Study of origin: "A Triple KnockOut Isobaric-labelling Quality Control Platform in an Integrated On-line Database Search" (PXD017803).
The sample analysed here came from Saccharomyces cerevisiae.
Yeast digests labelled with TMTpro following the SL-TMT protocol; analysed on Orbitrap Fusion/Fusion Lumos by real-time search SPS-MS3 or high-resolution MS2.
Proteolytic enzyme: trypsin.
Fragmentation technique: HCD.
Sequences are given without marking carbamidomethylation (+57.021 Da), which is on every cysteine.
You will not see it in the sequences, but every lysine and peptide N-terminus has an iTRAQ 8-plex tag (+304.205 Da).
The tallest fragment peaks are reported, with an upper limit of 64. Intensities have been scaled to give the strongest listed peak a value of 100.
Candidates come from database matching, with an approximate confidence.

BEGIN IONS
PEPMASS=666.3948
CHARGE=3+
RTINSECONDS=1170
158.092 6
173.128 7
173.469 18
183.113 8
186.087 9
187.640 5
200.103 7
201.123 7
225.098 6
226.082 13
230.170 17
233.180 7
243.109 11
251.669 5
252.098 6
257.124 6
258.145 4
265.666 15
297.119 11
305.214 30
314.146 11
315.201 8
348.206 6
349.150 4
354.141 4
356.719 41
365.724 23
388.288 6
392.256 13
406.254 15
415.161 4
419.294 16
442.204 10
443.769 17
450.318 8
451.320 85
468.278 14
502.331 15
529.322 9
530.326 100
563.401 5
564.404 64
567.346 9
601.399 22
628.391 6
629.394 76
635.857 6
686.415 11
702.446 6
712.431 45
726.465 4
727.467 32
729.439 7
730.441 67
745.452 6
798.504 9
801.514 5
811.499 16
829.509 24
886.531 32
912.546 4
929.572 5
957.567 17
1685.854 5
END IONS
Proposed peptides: {"PQVTVGAQNAYLK": "99%"}
Calculated monoisotopic mass: 1996.1567 Da
Intensity explained: 67%
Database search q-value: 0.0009
Protein match: Triosephosphate isomerase (TPI1, P00942)
Protein positions: 57-69
Protein's organism: Saccharomyces cerevisiae
Observed mass: 1996.163 Da
Residues whose order the peaks leave open: P1-Q2
Fragment assignments: int NA-CO at 158.092, int VT-CO at 173.128, int VT-H2O at 183.113, int NA at 186.087, int AQ at 200.103, int VT at 201.123, int QN at 243.109, int GAQ at 257.124, int TVG at 258.145, tag ion at 305.214, int AQN at 314.146, int NAY at 349.150, y(1)+ at 451.320, a(2)+ at 502.331, b(2)+ at 530.326, y(2)+ at 564.404, a(3)+ at 601.399, b(3)+ at 629.394, a(4)+ at 702.446, b(4)-H2O+ at 712.431, y(3)+ at 727.467, b(4)+ at 730.441, y(4)+ at 798.504, a(5)+ at 801.514, b(5)-H2O+ at 811.499, b(5)+ at 829.509, b(6)+ at 886.531, y(5)+ at 912.546, a(7)+ at 929.572, b(7)+ at 957.567